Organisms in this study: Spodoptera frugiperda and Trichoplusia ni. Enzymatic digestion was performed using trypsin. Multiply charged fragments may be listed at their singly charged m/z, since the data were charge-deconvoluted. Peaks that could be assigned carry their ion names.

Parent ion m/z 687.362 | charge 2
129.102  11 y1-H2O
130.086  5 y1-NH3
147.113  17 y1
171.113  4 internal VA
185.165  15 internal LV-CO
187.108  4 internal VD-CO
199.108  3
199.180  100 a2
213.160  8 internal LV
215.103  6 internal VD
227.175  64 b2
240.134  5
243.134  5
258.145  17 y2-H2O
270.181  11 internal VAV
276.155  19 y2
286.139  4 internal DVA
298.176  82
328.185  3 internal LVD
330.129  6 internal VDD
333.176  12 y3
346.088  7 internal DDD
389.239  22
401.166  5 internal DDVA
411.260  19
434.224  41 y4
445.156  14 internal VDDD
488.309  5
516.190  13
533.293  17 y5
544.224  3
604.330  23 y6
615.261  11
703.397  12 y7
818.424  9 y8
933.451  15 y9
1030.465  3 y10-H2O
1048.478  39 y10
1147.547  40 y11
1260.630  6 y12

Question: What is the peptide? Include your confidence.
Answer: ILVDDDVAVTGEK
How sure: very high

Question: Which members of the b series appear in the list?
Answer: b2.

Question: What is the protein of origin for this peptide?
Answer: Large ribosomal subunit protein P1 (LOC118262991, Q8WQJ1, Spodoptera frugiperda), residues 15 to 27 (not unique: other genes encoding it, 1).

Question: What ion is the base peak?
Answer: Ion a2 is the peak at m/z 199.180: the first 2 residues (IL), charge 1+, minus CO.